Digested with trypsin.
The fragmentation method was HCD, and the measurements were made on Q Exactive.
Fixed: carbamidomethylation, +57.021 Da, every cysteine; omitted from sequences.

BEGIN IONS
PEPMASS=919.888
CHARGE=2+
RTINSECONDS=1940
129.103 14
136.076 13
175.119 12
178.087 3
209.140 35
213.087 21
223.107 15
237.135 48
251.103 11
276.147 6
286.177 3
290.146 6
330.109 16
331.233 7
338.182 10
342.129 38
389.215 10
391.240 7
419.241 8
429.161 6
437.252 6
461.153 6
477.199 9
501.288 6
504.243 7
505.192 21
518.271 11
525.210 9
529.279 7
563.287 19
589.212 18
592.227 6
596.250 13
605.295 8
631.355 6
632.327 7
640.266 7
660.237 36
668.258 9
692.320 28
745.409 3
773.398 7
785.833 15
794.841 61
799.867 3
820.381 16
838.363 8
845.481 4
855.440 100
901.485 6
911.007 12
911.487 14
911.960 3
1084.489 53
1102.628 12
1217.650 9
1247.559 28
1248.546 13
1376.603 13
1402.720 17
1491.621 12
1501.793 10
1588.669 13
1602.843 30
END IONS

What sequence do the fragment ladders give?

The neutral mass is 1837.761 Da for the 2+ precursor at m/z 919.888.

For the y series, read from the C-terminus and start from water plus a proton (19.018):
y1 175.119: +156.101 = R
y2 290.146: +115.027 = D
y3 389.215: +99.069 = V
y4 504.243: +115.028 = D
y5 605.295: +101.052 = T
y6 692.320: +87.025 = S
y7 820.381: +128.061 = Q
y9 1084.489: +264.108 = possibly T + Y
y10 1247.559: +163.070 = Y
y11 1376.603: +129.044 = E
y12 1491.621: +115.018 = D
y13 1588.669: +97.048 = P
Going from the last y ion to the whole peptide (MH+): 250.10 = possibly S + Y

b ions read from the N-terminal end; the starting point is a proton (1.007):
b2 251.103: +250.096 = possibly S + Y
b? 592.227: +341.124 = unidentified residues

These steps get as far as [gap 250.096]PDEY[gap 264.108]QSTDVDR, leaving the gaps open.

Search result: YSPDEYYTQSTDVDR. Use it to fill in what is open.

250.096 = YS (calculated 250.095)
264.108 = YT (calculated 264.111)
The peptide's calculated mass is 1837.764 Da.

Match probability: 99%
Peak identities:
  175.119 y1
  290.146 y2
  389.215 y3
  504.243 y4
  605.295 y5
  692.320 y6
  820.381 y7
  1084.489 y9
  1247.559 y10
  1376.603 y11
  1491.621 y12
  1588.669 y13
  794.841 y13^2
  838.363 y14^2
  251.103 b2
  592.227 b5
  785.833 y13-18^2
  223.107 a2
  342.129 int(PDE)
  429.161 int(SPDE)
  505.192 int(PDEY)
  668.258 int(PDEYY)
  136.076 imm. Y